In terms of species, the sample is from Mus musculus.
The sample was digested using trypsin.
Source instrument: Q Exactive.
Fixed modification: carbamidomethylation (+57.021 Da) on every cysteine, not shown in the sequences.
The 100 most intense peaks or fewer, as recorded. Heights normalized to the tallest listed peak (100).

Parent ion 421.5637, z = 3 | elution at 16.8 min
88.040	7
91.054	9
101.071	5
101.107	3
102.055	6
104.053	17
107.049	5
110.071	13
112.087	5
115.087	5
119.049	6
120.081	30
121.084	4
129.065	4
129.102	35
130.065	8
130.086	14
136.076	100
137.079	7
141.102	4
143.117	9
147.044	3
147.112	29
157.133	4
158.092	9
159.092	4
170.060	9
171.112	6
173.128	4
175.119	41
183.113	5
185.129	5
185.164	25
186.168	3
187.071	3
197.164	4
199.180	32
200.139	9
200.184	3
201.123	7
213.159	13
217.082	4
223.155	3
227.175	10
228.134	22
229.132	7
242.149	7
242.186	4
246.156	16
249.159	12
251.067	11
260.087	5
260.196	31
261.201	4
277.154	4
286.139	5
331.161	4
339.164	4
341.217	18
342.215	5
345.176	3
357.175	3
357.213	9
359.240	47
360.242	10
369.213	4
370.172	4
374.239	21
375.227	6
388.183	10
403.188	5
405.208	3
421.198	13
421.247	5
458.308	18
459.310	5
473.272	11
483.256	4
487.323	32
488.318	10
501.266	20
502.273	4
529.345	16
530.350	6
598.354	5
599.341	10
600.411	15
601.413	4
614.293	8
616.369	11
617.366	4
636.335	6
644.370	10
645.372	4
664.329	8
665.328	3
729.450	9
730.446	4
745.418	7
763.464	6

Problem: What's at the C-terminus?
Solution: Arginine, symbol R.

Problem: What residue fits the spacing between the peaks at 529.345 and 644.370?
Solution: That is a gap of 115.025, so it matches aspartate (D) (residue mass 115.027).

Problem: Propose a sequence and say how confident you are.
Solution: VLSSMTDAVLAR
ID confidence: almost certain

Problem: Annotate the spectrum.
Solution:
359.240	y3
175.119	y1
185.164	a2
458.308	y4
104.053	imm. M
529.345	y5
246.156	y2
213.159	b2
360.242	y3 isotope
644.370	y6
158.092	y1-NH3
745.418	y7
88.040	imm. D
229.132	y2-NH3
530.350	y5 isotope
342.215	y3-NH3
112.087	imm. R-NH3
459.310	y4 isotope
286.139	internal-DAV
369.213	b4-H2O
645.372	y6 isotope
186.168	a2 isotope
Probably mixed in: KSDGIYIINLK, 3+, precursor 421.92. Ions: y1 147.112, y2 260.196, b3 331.161, y3 374.239, b4 388.183, y4 487.323, b5 501.266, y5 600.411, b6 664.329